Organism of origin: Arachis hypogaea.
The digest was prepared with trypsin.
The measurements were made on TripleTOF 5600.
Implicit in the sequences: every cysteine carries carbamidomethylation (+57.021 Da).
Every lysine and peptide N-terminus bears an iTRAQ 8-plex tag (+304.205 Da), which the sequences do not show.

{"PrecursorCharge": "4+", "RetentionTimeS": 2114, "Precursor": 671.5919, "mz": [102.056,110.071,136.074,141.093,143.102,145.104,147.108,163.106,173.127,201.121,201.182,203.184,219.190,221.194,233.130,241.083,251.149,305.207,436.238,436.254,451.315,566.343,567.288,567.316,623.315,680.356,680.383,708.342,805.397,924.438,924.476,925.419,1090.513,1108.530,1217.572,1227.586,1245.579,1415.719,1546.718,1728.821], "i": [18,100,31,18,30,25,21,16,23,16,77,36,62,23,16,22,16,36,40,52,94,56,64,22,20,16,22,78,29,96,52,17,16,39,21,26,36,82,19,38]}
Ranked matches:
1. MMLEDPSHLGMISLEEDK, probability 99%
Elemental formula: C101[13C]14H191N27[15N]2O37S3 | Error: -5.3 ppm | Intensity explained: 59% | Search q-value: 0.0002 | Order not fixed by the main ion series: E4-D5, P6-S7, L9-G10, I12-E16
Fragment matches: 451.315 -> y1, 566.343 -> y2, 436.254 -> b1, 567.288 -> b2, 680.383 -> b3, 924.438 -> b5, 1108.530 -> b7, 1245.579 -> b8, 1415.719 -> b10, 708.342 -> b10++, 1546.718 -> b11, 1090.513 -> b7-H2O, 1227.586 -> b8-H2O, 1728.821 -> b13-H2O, 173.127 -> internal IS-CO, 201.121 -> internal IS, 251.149 -> internal HL, 102.056 -> immonium E, 110.071 -> immonium H